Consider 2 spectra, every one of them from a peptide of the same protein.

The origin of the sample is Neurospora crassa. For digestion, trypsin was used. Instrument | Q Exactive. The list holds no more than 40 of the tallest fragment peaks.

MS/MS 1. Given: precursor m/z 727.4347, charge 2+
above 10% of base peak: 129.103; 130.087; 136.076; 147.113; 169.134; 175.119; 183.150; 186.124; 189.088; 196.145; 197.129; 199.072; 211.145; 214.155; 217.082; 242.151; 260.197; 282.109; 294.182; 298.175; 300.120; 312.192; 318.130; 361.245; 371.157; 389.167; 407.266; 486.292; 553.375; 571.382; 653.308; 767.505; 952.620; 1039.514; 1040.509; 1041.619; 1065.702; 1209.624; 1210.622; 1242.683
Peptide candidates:
#1 DTTALGKPVPLTLK - confident, 99%
Peak annotations: 129.103 is y1-H2O | 130.087 is y1-NH3 | 147.113 is y1 | 169.134 is int PV-CO | 183.150 is int PL-CO | 186.124 is int GK | 189.088 is a2 | 197.129 is int PV | 199.072 is b2-H2O | 211.145 is int PL | 217.082 is b2 | 242.151 is int ALG | 260.197 is y2 | 294.182 is int PVP | 300.120 is b3-H2O | 312.192 is int PLT | 318.130 is b3 | 361.245 is y3 | 371.157 is b4-H2O | 389.167 is b4 | 407.266 is int PVPL | 553.375 is y5-H2O | 571.382 is y5 | 767.505 is y7 | 952.620 is y9 | 1065.702 is y10

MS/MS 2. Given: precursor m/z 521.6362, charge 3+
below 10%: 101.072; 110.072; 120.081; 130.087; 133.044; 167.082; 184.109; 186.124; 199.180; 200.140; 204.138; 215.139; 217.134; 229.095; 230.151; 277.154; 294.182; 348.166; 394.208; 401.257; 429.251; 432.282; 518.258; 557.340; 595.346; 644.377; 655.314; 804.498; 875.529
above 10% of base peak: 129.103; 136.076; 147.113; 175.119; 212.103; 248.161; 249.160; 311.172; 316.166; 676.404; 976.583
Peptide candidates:
#1 YIPNVTAKPFAITK - confident, 99%
Peak annotations: 120.081 is imm F | 129.103 is y1-H2O | 130.087 is y1-NH3 | 136.076 is imm Y | 147.113 is y1 | 184.109 is int PN-CO | 200.140 is int AK | 212.103 is int PN | 215.139 is int IT | 230.151 is y2-H2O | 248.161 is y2 | 249.160 is a2 | 277.154 is b2 | 311.172 is int PNV | 316.166 is int PFA | 429.251 is int PFAI | 432.282 is y4 | 595.346 is y11^2 | 676.404 is y6 | 804.498 is y7 | 875.529 is y8 | 976.583 is y9

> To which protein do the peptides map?
Fatty acid synthase subunit beta (cel-2, V5IMJ4).